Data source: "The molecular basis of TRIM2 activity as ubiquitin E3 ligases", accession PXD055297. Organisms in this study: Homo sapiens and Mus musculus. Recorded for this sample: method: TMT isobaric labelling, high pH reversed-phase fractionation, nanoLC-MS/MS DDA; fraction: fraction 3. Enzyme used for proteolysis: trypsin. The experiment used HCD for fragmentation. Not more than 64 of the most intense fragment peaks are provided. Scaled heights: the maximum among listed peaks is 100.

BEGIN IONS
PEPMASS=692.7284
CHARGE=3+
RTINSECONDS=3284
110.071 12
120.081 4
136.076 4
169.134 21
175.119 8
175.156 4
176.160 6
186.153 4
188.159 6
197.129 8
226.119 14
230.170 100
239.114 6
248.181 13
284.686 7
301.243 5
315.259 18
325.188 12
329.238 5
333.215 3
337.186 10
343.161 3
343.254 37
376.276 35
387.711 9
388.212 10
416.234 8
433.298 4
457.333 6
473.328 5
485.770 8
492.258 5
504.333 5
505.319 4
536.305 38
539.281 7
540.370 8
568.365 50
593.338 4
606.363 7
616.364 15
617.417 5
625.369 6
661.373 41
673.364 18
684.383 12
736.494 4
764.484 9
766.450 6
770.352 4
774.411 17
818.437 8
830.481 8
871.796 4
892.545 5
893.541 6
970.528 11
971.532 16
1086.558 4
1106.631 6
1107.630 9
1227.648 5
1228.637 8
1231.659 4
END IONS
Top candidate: (tmt)-LPQPVQVDPVTHC(cam)K(tmt)
Est. probability: 99%
Could also be: none
PTMs: a TMT 6/10/11-plex tag on the N-terminus, carbamidomethylation on C13 and a TMT 6/10/11-plex tag on K14; Elemental formula: C87[13C]8H156N22[15N]2O25S; Precursor mass error: +1.5 ppm; Matched intensity: 56%; Backbone bonds with an ion: 9 of 13; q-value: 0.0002; Protein match: Integrin beta-1 (Itgb1, P09055); Organism: Mus musculus; Observed mass: 2075.163 Da; Stretches of unproven order: P2-Q3, P4-V5, V7-D8, P9-V10
Matched peaks:
- imm(H), 110.07
- whole tag, 230.17
- a1, 315.26
- int(QPV), 325.19
- y3++, 337.19
- int(QVD), 343.16
- b1, 343.25
- y1, 376.28
- y4++, 387.71
- y6++, 485.77
- y2, 536.31
- int(PVQVD), 539.28
- a3, 540.37
- b3, 568.37
- y3, 673.36
- a5, 736.49
- b5, 764.48
- y4, 774.41
- b6, 892.55
- b6 iso1, 893.54
- y6, 970.53
- b8, 1106.63